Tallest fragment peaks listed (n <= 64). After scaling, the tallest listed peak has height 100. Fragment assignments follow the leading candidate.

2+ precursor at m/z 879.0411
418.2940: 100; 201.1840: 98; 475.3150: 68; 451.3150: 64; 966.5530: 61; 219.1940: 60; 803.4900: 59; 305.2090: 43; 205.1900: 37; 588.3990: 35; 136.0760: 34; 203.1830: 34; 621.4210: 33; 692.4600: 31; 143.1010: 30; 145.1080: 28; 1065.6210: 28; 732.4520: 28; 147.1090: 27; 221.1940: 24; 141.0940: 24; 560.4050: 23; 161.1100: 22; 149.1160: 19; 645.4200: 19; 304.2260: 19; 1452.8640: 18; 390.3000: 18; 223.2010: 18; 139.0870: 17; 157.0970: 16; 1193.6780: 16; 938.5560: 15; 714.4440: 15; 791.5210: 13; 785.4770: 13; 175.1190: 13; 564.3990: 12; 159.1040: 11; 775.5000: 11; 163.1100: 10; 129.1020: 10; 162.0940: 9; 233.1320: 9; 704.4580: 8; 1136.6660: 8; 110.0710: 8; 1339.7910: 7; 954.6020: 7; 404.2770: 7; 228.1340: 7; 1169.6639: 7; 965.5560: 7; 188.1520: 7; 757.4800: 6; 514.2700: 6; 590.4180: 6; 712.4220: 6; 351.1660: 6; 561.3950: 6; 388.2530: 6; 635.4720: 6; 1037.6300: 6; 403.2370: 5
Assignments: {"y1 +K[iTRAQ8plex]": 451.3150, "y2 +L": 564.3990, "y3 +G": 621.4210, "y4 +A": 692.4600, "y5 +V": 791.5210, "y11": 1339.7910, "b1 +[iTRAQ8plex]-L": 418.2940, "b2 +G": 475.3150, "b3 +L": 588.3990, "b4 +G": 645.4200, "b5 +S": 732.4520, "b6 +A": 803.4900, "b7 +Y": 966.5530, "b8 +V": 1065.6210, "b9 +A": 1136.6660, "b10 +G": 1193.6780, "b5-18": 714.4440, "b6-18": 785.4770, "a1": 390.3000, "a3": 560.4050, "a5": 704.4580, "a7": 938.5560, "a8": 1037.6300, "int. GLG": 228.1340, "imm(Y)": 136.0760, "tag ion": 305.2090}
Proposed peptide: [iTRAQ8plex]-LGLGSAYVAGLK[iTRAQ8plex] 99%
Modifications: an iTRAQ 8-plex tag on the N-terminus and an iTRAQ 8-plex tag on K12
Elemental formula: C67[13C]14H137N19[15N]2O21
Calculated mass: 1756.0708 Da
Error: -1.8 ppm
Bonds covered: 11 of 11
Protein match: Dolichol-phosphate mannosyltransferase subunit 1 (PTTT1_LOCUS54530, A0A8J9SJG5)
Location: 72-83

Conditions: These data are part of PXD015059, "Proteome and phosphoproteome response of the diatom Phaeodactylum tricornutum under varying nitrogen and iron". The sample under study is from Phaeodactylum tricornutum. Sample conditions: material: cells. Enzyme used for proteolysis: trypsin. The instrument was LTQ Orbitrap Velos.